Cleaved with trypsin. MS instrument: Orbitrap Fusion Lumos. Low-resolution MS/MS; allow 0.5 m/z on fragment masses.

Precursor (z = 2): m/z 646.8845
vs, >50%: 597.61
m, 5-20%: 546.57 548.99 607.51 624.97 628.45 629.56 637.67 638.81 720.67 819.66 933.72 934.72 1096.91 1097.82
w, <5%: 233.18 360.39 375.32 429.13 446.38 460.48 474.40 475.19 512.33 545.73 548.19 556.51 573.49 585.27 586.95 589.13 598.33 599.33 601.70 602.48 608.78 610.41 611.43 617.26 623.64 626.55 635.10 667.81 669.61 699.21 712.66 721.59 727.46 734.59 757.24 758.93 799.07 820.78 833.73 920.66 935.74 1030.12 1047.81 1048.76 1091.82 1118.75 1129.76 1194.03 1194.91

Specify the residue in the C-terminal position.
It is lysine (K).

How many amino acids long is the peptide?
A total of 11 residues.

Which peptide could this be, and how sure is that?
VPYNVLFTIVK 99%

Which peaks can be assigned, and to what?
446.38	a4
460.48	y4
474.40	b4
548.99	y9 2+
573.49	b5
597.61	y10 2+
607.51	y5
720.67	y6
721.59	y6 isotope
819.66	y7
820.78	y7 isotope
833.73	b7
933.72	y8
934.72	b8
935.74	b8 isotope
1047.81	b9
1048.76	b9 isotope
1096.91	y9
1097.82	y9 isotope

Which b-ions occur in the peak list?
b4, b5, b7, b8 and b9.

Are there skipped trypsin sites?
No.